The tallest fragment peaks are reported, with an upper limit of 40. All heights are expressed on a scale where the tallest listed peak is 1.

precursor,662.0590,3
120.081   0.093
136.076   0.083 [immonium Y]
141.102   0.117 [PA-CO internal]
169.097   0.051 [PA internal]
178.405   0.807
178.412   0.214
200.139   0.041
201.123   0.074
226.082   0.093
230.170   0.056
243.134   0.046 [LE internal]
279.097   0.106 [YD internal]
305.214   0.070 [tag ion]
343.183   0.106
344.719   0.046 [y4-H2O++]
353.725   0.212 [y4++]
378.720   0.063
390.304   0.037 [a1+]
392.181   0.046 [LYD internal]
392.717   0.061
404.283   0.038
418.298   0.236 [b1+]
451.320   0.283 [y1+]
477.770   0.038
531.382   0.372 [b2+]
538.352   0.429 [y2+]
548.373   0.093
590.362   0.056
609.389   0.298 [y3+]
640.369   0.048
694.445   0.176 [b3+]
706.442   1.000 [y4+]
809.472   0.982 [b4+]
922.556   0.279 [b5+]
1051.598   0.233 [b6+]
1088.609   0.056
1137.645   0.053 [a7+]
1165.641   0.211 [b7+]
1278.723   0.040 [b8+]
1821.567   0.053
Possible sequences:
1. [TMTpro]-LLYDLENLPASK[TMTpro] [99%]
Chemical formula: C79[13C]14H152N16[15N]4O26
Calculated mass: 1983.1538 Da
Error: +0.7 ppm
Explained intensity: 73%
Backbone bonds with an ion: 11 of 11
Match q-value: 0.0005
Protein match: Actin-related protein 2/3 complex subunit 2 (ARPC2, O15144)
Organism: Homo sapiens
Measured neutral mass: 1983.155 Da

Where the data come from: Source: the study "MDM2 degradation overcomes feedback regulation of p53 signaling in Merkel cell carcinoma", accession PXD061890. Sample from Homo sapiens. Enzymatic digestion was performed using trypsin. Peptides were fragmented with HCD and the spectra were recorded on Orbitrap Fusion Lumos.